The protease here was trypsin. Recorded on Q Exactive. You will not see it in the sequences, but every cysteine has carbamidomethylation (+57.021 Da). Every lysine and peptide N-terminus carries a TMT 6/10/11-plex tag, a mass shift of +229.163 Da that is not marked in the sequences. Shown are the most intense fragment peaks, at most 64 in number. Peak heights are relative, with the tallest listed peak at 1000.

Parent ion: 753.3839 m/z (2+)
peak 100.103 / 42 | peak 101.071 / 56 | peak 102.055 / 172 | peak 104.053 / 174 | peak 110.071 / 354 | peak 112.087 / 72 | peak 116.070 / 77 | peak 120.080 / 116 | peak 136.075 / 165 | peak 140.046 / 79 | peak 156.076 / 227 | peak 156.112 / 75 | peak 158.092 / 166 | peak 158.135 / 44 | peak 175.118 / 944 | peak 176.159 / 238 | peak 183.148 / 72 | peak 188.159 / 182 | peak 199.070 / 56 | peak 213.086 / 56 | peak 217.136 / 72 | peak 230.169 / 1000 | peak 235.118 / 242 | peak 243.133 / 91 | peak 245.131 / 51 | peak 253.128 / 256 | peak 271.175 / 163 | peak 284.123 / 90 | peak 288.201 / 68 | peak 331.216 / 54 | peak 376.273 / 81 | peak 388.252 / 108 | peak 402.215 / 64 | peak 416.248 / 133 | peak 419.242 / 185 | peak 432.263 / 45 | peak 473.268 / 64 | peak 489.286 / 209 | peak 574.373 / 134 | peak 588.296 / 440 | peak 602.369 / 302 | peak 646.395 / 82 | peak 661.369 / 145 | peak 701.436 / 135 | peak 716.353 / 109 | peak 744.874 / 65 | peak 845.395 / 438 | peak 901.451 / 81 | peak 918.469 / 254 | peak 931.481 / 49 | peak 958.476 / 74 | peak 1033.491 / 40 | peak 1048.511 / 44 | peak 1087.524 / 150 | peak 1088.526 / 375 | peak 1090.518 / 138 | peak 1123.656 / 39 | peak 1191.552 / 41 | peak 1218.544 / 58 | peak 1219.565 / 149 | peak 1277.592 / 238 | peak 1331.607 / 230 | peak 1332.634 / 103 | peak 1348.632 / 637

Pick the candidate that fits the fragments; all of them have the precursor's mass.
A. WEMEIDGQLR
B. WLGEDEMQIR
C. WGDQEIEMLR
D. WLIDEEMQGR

WGDQEIEMLR, labeled C. Matched b and y ions stand at 7 for A, 5 for B, 15 for C and 3 for D.

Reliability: 0.99
Labelled peaks: immonium Q = 101.071; immonium E = 102.055; immonium M = 104.053; immonium R-NH3 = 112.087; y1-NH3 = 158.092; y1 = 175.118; intact tag = 230.169; y2-NH3 = 271.175; y2 = 288.201; a1 = 388.252; y3-NH3 = 402.215; b1 = 416.248; y3 = 419.242; b2 = 473.268; b3 = 588.296; y5 = 661.369; b4 = 716.353; prec-NH3^2 = 744.874; b5 = 845.395; y7-NH3 = 901.451; y7 = 918.469; b6 = 958.476; y8 = 1033.491; b7 = 1087.524; y9 = 1090.518; b8 = 1218.544